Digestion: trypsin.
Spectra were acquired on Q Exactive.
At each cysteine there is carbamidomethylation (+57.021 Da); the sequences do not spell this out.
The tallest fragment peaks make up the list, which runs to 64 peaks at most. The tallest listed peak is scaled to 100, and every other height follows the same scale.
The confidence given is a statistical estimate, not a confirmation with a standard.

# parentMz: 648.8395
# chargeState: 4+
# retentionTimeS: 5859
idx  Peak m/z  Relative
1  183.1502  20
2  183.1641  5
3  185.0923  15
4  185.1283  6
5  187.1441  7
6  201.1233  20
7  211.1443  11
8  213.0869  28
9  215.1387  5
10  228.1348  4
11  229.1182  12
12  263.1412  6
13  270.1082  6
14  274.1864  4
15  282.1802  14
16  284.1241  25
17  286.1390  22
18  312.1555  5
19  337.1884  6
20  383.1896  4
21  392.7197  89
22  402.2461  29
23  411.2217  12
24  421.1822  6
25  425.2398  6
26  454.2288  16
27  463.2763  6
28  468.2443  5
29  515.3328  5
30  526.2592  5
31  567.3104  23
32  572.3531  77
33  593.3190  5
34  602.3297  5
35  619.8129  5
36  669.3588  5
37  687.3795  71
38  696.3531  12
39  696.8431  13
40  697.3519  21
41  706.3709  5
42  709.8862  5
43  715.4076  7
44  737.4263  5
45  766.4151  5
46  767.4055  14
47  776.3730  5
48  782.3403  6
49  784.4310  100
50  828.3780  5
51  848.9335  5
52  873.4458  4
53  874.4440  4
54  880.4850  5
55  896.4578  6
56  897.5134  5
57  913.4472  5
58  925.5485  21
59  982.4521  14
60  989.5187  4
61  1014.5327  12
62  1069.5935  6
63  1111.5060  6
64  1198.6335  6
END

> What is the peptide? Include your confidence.
VADPALESLFDVHEATLPN[Deamidated]GLQVR
Est. probability: 0.99
Runners-up: none found

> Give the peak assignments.
int LP-CO: 183.1502
int DP-CO: 185.0923
int AL: 185.1283
int TL-CO: 187.1441
int SL: 201.1233
int LP: 211.1443
int DP: 213.0869
int TL: 215.1387
int QV: 228.1348
int PN[Deamidated]G: 270.1082
y2: 274.1864
int PAL: 282.1802
int ADP: 284.1241
b3: 286.1390
b4: 383.1896
y7^2+: 392.7197
y3: 402.2461
int PALE: 411.2217
b5: 454.2288
y4: 515.3328
b6: 567.3104
y5: 572.3531
y6: 687.3795
b7: 696.3531
y7-NH3: 767.4055
y7: 784.4310
y15^2+: 848.9335
y8-NH3: 880.4850
b9: 896.4578
y8: 897.5134
y10: 1069.5935
y11: 1198.6335